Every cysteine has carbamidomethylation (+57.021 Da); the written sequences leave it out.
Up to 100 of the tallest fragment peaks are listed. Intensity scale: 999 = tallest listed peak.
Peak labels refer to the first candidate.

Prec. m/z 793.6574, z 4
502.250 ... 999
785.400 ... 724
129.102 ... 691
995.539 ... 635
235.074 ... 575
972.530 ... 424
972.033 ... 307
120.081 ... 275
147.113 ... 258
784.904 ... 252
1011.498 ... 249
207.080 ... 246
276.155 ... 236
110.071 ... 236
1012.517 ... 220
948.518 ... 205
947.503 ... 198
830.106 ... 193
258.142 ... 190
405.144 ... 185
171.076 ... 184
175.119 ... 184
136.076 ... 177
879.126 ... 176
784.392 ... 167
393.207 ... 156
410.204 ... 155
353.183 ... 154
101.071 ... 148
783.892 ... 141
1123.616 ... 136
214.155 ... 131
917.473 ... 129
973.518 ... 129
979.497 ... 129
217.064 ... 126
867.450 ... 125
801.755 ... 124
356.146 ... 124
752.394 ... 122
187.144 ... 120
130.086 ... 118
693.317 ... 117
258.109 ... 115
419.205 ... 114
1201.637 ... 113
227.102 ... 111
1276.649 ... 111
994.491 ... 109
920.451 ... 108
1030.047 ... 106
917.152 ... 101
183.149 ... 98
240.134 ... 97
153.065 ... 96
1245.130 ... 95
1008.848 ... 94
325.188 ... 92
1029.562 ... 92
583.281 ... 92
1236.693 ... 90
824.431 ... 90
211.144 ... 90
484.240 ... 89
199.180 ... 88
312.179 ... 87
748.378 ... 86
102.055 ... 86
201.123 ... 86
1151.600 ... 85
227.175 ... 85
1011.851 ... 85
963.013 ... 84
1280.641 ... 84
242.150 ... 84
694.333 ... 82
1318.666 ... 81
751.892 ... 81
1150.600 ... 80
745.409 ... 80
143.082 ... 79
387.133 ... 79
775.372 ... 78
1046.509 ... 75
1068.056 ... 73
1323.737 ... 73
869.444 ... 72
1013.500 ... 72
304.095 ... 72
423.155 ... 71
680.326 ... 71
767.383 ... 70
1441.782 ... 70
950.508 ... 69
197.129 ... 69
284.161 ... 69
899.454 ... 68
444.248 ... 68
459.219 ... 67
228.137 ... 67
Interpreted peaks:
mz,ion
147.113,y1 +K
276.155,y2 +E
502.250,y4 +PE
785.400,y7 +PSV
393.207,y7^2
995.539,y9 +PL
1123.616,y10 +K
1323.737,y12 +SL
867.450,y16^2
972.530,y18^2 +PL
1030.047,y19^2 +D
1201.637,y23^2
1245.130,y24^2 +S
1318.666,y25^2 +F
917.152,y26^3 +I
1008.848,y29^3 +SST
235.074,b2 +M[Oxidation]S
423.155,b4 +ST
129.102,y1-H2O
130.086,y1-NH3
258.142,y2-H2O
484.240,y4-H2O
767.383,y7-H2O
171.076,b2-CH4SO
217.064,b2-H2O
258.109,b3-CH4SO
304.095,b3-H2O
405.144,b4-H2O
207.080,a2
183.149,internal-PL-CO
197.129,internal-VP
201.123,internal-LS
211.144,internal-PL
227.102,internal-PE
284.161,internal-PSV
356.146,internal-PEE
102.055,imm. E
110.071,imm. H
120.081,imm. F
Sequence: M[Oxidation]SSTIFSTGGKDPLSAN[Deamidated]HSLKPLPSVPEEK
Est. probability: 0.75
Not ruled out: M[Oxidation]SSTIFSTGGKDPLSANHSLKPLPSVPEEK as its M+1 isotope (prob. 0.20)
Either deamidation, or the instrument picked a heavier isotope.
Taxon: Homo sapiens

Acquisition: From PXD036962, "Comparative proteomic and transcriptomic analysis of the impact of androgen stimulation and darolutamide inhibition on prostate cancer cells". Derived from Homo sapiens. VCaP cells lysed in 5% SDS, trypsin digestion (S-trap), high-pH reverse phase fractionation into 6 fractions, 2 h nanoLC-MS/MS on Q Exactive Plus, label-free quantification with MaxQuant. Sample details: strain: VCaP; material: prostate cancer cell line. Digestion: trypsin. Measured on Q Exactive Plus (HCD).